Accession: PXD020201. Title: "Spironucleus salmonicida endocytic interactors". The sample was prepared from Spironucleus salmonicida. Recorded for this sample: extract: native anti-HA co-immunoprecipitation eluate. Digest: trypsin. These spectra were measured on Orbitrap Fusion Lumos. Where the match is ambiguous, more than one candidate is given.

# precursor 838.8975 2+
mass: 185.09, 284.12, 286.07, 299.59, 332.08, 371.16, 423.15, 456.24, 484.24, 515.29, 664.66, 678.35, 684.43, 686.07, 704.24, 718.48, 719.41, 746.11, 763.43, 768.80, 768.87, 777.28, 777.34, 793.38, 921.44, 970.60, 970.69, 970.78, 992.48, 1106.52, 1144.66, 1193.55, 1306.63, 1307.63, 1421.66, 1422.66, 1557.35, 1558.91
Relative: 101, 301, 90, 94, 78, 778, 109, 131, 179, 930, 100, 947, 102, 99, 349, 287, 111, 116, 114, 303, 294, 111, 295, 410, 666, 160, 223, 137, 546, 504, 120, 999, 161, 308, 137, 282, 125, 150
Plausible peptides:
1) SPADLSNAQDYPAATR (very strong)
Mods: none | Calculated mass: 1675.7802 Da | Explained intensity: 62% | Cleavages seen: 10 of 15 | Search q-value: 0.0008 | Taxon: Spironucleus salmonicida
Fragment ions: 185.09 = b2, 284.12 = int(PAD), 371.16 = b4, 456.24 = a5, 484.24 = b5, 515.29 = y5, 678.35 = y6, 793.38 = y7, 921.44 = y8, 992.48 = y9, 1106.52 = y10, 1193.55 = y11, 1306.63 = y12, 1421.66 = y13